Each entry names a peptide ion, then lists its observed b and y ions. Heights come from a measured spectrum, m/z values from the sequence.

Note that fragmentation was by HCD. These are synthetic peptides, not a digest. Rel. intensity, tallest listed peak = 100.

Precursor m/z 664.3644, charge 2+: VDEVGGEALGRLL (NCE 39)
215.103[73] b2
245.186[3] y2
344.145[45] b3
401.287[3] y3
458.309[22] y4
571.393[15] y5
642.430[32] y6
771.472[7] y7
828.494[21] y8
885.515[100] y9
984.584[23] y10
1113.626[8] y11
1228.653[8] y12

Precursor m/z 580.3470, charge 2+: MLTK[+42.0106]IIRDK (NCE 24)
147.113[19] y1
245.132[39] b2
262.140[11] y2
346.180[10] b3
407.761[4] y6²⁺
418.241[36] y3
449.781[4] b7²⁺
458.285[100] y7²⁺
514.827[42] y8²⁺
516.285[15] b4
531.325[34] y4
629.369[16] b5
644.409[42] y5
742.453[3] b6
814.515[29] y6
898.554[17] b7
915.562[80] y7
1013.581[26] b8
1028.646[12] y8

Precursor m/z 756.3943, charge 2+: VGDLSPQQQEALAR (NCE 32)
157.097[3] b2
175.119[5] y1
246.156[6] y2
272.124[33] b3
359.240[5] y3
385.208[3] b4
430.277[8] y4
472.240[8] b5
520.778[39] y9²⁺
559.320[7] y5
564.294[7] y10²⁺
687.378[10] y6
815.437[15] y7
943.496[7] y8
1040.548[100] y9
1127.580[29] y10
1240.664[2] y11
1412.713[1] y13

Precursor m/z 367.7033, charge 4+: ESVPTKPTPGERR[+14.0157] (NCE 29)
173.121[3] y2²⁺
189.135[7] y1
217.082[1] b2
266.154[1] y4²⁺
276.156[2] y7³⁺
314.680[31] y5²⁺
318.854[3] y8³⁺
345.236[5] y2
352.537[4] y9³⁺
365.204[6] y6²⁺
370.203[6] b7²⁺
384.888[65] y10³⁺
413.730[100] y7²⁺
417.910[2] y11³⁺
477.778[35] y8²⁺
528.301[49] y9²⁺
531.300[1] y4
576.828[11] y10²⁺
628.353[6] y5
729.400[1] y6
826.453[4] y7

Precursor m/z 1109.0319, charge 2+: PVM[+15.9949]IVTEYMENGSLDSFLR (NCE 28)
175.119[14] y1
197.128[18] b2
288.203[9] y2
344.164[100] b3
435.271[7] y3
457.248[100] b4
522.303[35] y4
556.316[73] b5
637.330[22] y5
657.364[22] b6
750.414[15] y6
786.407[26] b7
837.446[15] y7
894.468[35] y8
949.470[30] b8
1008.511[38] y9
1010.971[3] y17²⁺
1080.510[13] b9
1137.553[45] y10
1209.553[10] b10
1268.594[50] y11
1431.657[48] y12
1560.700[18] y13
1661.748[44] y14
1760.816[12] y15